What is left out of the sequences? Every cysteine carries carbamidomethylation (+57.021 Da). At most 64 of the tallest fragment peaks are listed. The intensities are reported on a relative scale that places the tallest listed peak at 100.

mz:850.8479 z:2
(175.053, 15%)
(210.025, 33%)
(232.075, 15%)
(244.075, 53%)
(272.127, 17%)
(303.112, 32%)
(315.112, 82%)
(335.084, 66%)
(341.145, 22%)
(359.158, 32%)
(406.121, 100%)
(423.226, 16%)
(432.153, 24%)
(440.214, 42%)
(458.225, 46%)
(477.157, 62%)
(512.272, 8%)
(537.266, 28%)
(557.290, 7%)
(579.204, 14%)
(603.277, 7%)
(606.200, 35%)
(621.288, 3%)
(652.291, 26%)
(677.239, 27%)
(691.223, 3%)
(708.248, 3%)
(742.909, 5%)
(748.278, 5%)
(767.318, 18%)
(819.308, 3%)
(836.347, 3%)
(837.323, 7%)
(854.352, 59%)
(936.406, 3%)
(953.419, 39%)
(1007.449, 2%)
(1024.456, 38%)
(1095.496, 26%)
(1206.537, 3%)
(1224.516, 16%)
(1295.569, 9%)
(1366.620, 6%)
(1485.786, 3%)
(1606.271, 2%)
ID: [Carbamyl]-MCAAEAAVSDDNFEK
Chance of being right: 0.90
Runners-up: none close
Formula: C68H105N19O28S2
Monoisotopic mass: 1699.6818 Da
Precursor mass error: -0.3 ppm
Bond coverage: 12 of 14
From protein: Albumin 2 (alb2, Q03156)
Position in protein: 413-427
Measured neutral mass: 1699.681 Da
Order not fixed by the main ion series: F13-K15
Peak identities: 175.053 b1, 232.075 CA internal, 303.112 CAA internal, 335.084 b2, 406.121 b3, 423.226 y3, 432.153 CAAE internal, 477.157 b4, 537.266 y4, 606.200 b5, 652.291 y5, 677.239 b6, 748.278 b7, 767.318 y6, 836.347 y7-H2O, 837.323 y7-NH3, 854.352 y7, 953.419 y8, 1024.456 y9, 1095.496 y10, 1206.537 y11-H2O, 1295.569 y12, 1366.620 y13

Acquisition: Species sampled: Salmo salar. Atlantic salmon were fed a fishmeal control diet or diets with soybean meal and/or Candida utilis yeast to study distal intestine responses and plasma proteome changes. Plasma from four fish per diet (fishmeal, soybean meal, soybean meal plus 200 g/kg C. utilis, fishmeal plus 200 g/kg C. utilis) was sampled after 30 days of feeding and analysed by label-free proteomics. Sample details: material: blood plasma. enzyme=trypsin. Recorded on Q Exactive.